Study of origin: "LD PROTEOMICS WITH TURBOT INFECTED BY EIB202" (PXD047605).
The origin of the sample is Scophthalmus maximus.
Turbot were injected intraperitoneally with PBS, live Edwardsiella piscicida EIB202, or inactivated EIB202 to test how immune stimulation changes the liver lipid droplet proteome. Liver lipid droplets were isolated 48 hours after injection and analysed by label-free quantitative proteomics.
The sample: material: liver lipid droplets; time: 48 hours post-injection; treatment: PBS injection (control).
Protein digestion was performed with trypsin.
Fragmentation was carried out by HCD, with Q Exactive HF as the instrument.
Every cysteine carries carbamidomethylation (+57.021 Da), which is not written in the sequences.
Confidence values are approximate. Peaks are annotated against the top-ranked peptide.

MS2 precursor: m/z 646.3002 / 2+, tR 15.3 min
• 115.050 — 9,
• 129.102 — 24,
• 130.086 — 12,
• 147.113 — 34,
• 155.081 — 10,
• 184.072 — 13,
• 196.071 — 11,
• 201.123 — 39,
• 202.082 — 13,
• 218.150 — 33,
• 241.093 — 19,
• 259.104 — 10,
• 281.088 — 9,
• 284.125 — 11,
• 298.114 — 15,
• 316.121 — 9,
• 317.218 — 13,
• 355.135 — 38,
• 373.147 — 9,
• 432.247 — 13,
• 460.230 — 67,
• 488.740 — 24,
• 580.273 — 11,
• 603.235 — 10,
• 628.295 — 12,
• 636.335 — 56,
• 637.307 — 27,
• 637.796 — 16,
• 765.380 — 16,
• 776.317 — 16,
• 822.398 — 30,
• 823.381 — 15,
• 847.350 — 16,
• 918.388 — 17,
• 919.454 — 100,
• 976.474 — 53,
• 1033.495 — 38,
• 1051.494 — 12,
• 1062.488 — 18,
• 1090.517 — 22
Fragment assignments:
y1	147.113
y2	218.150
y3	317.218
y4	432.247
y6	636.335
y7	765.380
y8	822.398
y9	919.454
y9^2	460.230
y10	976.474
y10^2	488.740
y11	1033.495
y12	1090.517
b2	115.050
b3	202.082
b4	259.104
b5	316.121
b6	373.147
y1-H2O	129.102
y1-NH3	130.086
y2-NH3	201.123
y13-H2O^2	580.273
b3-H2O	184.072
b4-H2O	241.093
b5-H2O	298.114
b6-H2O	355.135
internal GP	155.081
internal PGE	284.125
Sequences that fit:
  GGSGGGPGEGFDVAK 0.99
Modified residues: none
Monoisotopic mass: 1290.5840 Da
Precursor mass error: +1.4 ppm
Bonds covered: 12 of 14
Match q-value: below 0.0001
Precursor neutral mass: 1290.586 Da
Order taken from the database: G10-F11